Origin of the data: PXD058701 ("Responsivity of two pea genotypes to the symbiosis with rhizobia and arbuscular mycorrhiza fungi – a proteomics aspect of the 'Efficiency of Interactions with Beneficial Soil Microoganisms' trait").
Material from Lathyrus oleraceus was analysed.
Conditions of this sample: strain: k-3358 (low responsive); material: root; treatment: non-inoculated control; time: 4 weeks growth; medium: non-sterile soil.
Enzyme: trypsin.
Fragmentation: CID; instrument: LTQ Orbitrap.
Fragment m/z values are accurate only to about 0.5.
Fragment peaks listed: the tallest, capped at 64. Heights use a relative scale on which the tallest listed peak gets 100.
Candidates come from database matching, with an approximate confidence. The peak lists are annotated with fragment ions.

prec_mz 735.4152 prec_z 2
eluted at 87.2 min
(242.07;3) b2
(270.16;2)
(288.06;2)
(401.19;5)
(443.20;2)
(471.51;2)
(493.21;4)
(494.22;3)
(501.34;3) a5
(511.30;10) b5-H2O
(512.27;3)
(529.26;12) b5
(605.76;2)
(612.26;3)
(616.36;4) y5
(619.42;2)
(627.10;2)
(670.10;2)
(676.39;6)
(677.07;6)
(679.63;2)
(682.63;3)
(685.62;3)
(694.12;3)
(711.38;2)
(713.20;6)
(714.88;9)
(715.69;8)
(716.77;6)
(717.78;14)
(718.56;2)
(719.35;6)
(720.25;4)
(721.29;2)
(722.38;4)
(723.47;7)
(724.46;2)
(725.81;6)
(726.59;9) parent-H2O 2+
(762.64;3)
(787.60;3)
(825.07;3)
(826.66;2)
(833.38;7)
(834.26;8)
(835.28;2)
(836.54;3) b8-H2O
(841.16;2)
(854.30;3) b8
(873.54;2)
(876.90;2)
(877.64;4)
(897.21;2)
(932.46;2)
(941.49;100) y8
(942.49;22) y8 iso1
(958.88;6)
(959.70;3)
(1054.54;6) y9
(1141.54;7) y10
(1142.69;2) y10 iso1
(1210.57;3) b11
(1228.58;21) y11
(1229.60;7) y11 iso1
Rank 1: LQSSLPEVNEIIK
Est. probability: 99%
Runners-up: none found
Formula: C65H112N16O22
Bond coverage: 6 of 12
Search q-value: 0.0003
Measured neutral mass: 1468.816 Da
Order not fixed by the main ion series: L1-Q2, P6-V8, N9-I11, I12-K13